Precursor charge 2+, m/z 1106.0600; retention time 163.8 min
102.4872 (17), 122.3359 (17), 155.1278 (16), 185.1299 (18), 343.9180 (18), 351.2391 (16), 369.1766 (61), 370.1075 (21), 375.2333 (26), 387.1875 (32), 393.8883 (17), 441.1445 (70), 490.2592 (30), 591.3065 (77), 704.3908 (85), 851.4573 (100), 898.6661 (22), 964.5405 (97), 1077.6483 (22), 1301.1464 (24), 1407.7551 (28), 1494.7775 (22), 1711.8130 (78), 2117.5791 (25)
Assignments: {"y3": 375.2333, "y4": 490.2592, "y5": 591.3065, "y6": 704.3908, "y7": 851.4573, "y8": 964.5405, "y12": 1407.7551, "y13": 1494.7775, "y15": 1711.8130, "b2": 185.1299, "b4": 387.1875, "b4-H2O": 369.1766}
Ranked matches: {"IADSIGC[Carbamidomethyl]STN[Deamidated]NILFLTDVTR": 0.50, "IADSIGC[Carbamidomethyl]STNN[Deamidated]ILFLTDVTR": 0.40}
Same sequence; the site is what is uncertain.

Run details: The sample originates from Homo sapiens. Peptides were produced with trypsin as the protease. Fragmentation method: HCD.